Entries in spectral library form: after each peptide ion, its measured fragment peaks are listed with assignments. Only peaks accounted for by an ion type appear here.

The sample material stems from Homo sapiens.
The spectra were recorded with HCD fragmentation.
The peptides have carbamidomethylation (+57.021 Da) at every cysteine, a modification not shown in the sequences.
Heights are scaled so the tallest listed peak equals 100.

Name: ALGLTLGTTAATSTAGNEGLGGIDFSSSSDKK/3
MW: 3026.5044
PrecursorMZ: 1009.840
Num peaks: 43
129.10 8 y1-H2O
157.13 33 a2
185.13 34 b2
242.15 66 b3
254.15 21 int. GLT-H2O
272.16 19 int. GLT
275.21 27 y2
327.24 34 a4
355.23 16 b4
385.25 5 int. LGLT
428.29 5 a5
438.27 46 b5-H2O
456.28 31 b5
551.36 20 b6-H2O
569.37 5 b6
608.38 5 b7-H2O
614.30 6 y12 2+
651.33 9 y6
738.37 20 y7
885.43 27 y8
978.98 8 y20 2+
1000.46 24 y9
1029.49 9 y21 2+
1029.99 17 y21 2+ isotope
1065.01 9 y22 2+
1065.51 23 y22 2+ isotope
1100.52 21 y23 2+
1151.05 26 y24 2+
1170.55 8 y11
1201.57 24 y25 2+
1221.07 15 y26-H2O 2+
1221.57 32 y26-NH3 2+
1227.59 48 y12
1230.09 100 y26 2+
1277.61 9 y27-H2O 2+
1286.62 27 y27 2+
1287.13 53 y27 2+ isotope
1328.14 23 y28-H2O 2+
1337.15 48 y28 2+
1397.70 27 y14
1526.73 8 y15
1697.80 27 y17
1768.81 8 y18
Chance of being right: 99%

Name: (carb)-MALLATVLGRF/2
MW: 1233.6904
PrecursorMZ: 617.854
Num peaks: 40
104.05 11 immonium M
120.08 10 immonium F
147.06 12 a1
157.13 2 int. AL-CO
166.09 4 y1
173.13 3 int. TV-CO
175.05 42 b1
185.13 3 int. AL
199.18 5 int. LL-CO
201.12 2 int. TV
214.13 2 int. GR
227.17 4 int. LL
246.09 100 b2
298.21 3 int. ALL
305.16 2 y2-NH3
322.19 4 y2
327.21 1 int. LGR
331.18 13 a3
359.17 69 b3
373.22 1 y7-H2O 2+
379.21 22 y3
426.28 1 int. VLGR
472.26 27 b4
475.26 2 y4-NH3
492.29 25 y4
543.29 6 b5
591.36 15 y5
626.33 9 b6-H2O
644.34 2 b6
692.41 37 y6
725.40 6 b7-H2O
745.43 7 y7-H2O
763.44 72 y7
858.52 5 y8-H2O
876.53 46 y8
971.59 1 y9-H2O
989.61 8 y9
1043.63 1 y10-NH3
1060.65 9 y10
1069.62 4 b10
Chance of being right: 99%

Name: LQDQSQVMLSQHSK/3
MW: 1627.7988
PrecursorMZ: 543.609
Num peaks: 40
110.07 13 immonium H
129.10 10 y1-H2O
147.11 9 y1
216.10 18 int. QS
225.10 8 int. HS
225.12 15 b2-NH3
234.15 17 y2
242.15 26 b2
244.09 37 int. QD
350.19 7 y6 2+
353.19 11 y3-H2O
357.18 8 b3
371.20 32 y3
372.15 8 int. QDQ
415.72 8 y7 2+
459.19 11 int. QDQS
466.24 9 int. LSQH
485.24 9 b4
499.26 12 y4
554.26 18 b5-H2O
568.28 9 y5-H2O
572.27 9 b5
572.80 11 y10 2+
586.30 85 y5
628.32 13 y11-NH3 2+
681.37 8 y6-H2O
682.32 9 b6-H2O
683.30 13 b6-NH3
685.33 9 y12-H2O 2+
685.83 16 y12-NH3 2+
694.34 29 y12 2+
699.38 89 y6
749.36 10 y13-H2O 2+
749.86 20 y13-NH3 2+
782.37 9 b7-NH3
799.40 16 b7
830.42 100 y7
929.49 47 y8
1057.55 9 y9
1144.59 18 y10
Chance of being right: 99%